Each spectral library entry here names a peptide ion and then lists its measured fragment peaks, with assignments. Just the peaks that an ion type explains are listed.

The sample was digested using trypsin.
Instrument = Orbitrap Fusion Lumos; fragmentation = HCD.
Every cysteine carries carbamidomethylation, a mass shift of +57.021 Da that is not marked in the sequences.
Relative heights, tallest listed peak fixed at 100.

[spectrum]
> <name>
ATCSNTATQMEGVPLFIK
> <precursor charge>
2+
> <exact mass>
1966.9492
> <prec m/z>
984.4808
#mass/charge | relative abundance | ion
120.081 | 5 | Imm-F
129.102 | 8 | y1-H2O
130.086 | 5 | y1-NH3
133.043 | 13 | Imm-C(cam)
145.097 | 2 | a2
147.113 | 10 | y1
173.092 | 4 | b2
183.149 | 4 | int. PL-CO
211.144 | 7 | int. PL
216.098 | 3 | int. NT
248.071 | 3 | int. CS
260.197 | 11 | y2
262.086 | 3 | int. TC
303.131 | 3 | int. SNT
315.113 | 14 | b3-H2O
333.124 | 4 | b3
358.213 | 18 | int. PLF
362.114 | 6 | int. CSN
407.266 | 17 | y3
420.156 | 3 | b4
463.162 | 5 | int. TCSN
471.298 | 8 | int. PLFI
516.188 | 5 | b5-H2O
520.350 | 3 | y4
534.199 | 5 | b5
617.237 | 7 | b6-H2O
617.404 | 100 | y5
618.225 | 4 | b6-NH3
635.247 | 6 | b6
688.273 | 6 | b7-H2O
706.284 | 3 | b7
716.472 | 4 | y6
773.494 | 15 | y7
789.321 | 3 | b8-H2O
902.536 | 11 | y8
917.380 | 2 | b9-H2O
1033.577 | 17 | y9
1144.613 | 5 | y10-NH3
1161.635 | 10 | y10
1262.683 | 24 | y11
1333.721 | 13 | y12
1434.769 | 6 | y13
1548.813 | 3 | y14
1549.814 | 3 | y14 13C
1635.841 | 3 | y15
ID confidence: very strong

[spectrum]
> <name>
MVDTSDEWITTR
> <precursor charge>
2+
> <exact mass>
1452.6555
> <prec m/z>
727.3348
#mass/charge | relative abundance | ion
102.055 | 21 | Imm-E
104.053 | 22 | Imm-M
175.120 | 16 | y1
203.122 | 100 | a2
231.117 | 18 | b2
346.144 | 11 | b3
377.216 | 19 | y3
490.301 | 10 | y4
676.379 | 14 | y5
805.423 | 14 | y6
920.450 | 14 | y7
1007.481 | 24 | y8
1108.529 | 19 | y9
1223.558 | 44 | y10
ID confidence: very strong